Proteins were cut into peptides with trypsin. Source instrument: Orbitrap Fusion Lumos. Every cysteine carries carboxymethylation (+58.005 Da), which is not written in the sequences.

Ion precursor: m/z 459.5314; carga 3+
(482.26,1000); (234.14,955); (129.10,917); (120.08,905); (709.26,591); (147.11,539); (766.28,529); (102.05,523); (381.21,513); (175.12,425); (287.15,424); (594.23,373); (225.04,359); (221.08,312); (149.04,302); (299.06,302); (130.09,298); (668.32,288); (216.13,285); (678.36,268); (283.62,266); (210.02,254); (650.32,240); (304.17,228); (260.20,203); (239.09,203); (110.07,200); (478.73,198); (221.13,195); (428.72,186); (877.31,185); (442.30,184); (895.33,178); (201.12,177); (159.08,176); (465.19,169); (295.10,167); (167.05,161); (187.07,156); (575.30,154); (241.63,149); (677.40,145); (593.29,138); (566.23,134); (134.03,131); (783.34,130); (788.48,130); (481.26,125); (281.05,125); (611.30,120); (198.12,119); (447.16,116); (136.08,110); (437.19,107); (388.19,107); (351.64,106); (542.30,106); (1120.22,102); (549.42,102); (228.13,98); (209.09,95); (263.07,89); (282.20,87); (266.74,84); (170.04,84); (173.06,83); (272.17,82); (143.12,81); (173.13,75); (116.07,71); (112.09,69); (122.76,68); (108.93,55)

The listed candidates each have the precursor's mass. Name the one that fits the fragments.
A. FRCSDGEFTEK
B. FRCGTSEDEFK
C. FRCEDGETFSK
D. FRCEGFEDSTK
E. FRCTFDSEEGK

Candidate C, FRCEDGETFSK.

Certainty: 99%
Peak identities: 102.05 = imm(E), 112.09 = imm(R-NH3), 120.08 = imm(F), 129.10 = y1-H2O, 130.09 = y1-NH3, 147.11 = y1, 159.08 = internal-GE-CO, 173.06 = internal-DG, 187.07 = internal-GE, 216.13 = y2-H2O, 234.14 = y2, 241.63 = y4++, 287.15 = b2-NH3, 304.17 = b2, 381.21 = y3, 437.19 = a3, 447.16 = internal-RCE, 465.19 = b3, 482.26 = y4, 566.23 = a4, 593.29 = y5-H2O, 594.23 = b4, 611.30 = y5, 650.32 = y6-H2O, 668.32 = y6, 709.26 = b5, 766.28 = b6, 877.31 = b7-H2O, 895.33 = b7